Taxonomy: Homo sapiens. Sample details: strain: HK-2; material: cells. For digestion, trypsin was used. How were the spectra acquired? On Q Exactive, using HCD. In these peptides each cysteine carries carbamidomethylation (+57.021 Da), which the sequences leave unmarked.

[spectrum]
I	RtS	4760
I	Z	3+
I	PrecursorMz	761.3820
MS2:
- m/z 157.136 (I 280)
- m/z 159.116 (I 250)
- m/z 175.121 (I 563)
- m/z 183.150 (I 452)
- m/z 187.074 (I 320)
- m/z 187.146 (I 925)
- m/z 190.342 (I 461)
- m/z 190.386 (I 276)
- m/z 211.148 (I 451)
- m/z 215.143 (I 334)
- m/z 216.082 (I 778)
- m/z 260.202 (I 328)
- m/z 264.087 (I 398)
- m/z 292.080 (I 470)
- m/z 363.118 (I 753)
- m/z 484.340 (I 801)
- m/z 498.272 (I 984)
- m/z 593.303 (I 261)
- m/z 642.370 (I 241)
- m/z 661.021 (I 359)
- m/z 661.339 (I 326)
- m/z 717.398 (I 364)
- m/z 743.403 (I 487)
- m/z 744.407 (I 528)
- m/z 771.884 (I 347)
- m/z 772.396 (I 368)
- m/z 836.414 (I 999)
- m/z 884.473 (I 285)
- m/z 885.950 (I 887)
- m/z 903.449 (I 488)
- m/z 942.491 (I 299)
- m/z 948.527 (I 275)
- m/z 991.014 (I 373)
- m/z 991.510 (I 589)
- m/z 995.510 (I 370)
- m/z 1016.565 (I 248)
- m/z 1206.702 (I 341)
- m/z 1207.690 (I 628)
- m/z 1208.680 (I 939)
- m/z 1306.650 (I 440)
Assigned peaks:
m/z 260.202: y2+ +LK
m/z 1016.565: y10+
m/z 771.884: y15++
m/z 836.414: y16++ +E
m/z 885.950: y17++ +V
m/z 942.491: y18++ +L
m/z 991.014: y19++ +P
m/z 187.074: b2+ +GE
m/z 593.303: b6-H2O+
m/z 991.510: y19++ M+1
Putative peptide: GEDPLVEGCTAHDLDSVAGVLK
Est. probability: 90%
Molecular formula: C96H156N26O36S
Calculated monoisotopic mass: 2281.0896 Da
Precursor error: +15.1 ppm
Matched intensity: 24%
Bond coverage: 8 of 21
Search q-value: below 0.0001
Protein's organism: Homo sapiens
Residues the ladder does not order: G1-E2, G8-H12, D13-V20, L21-K22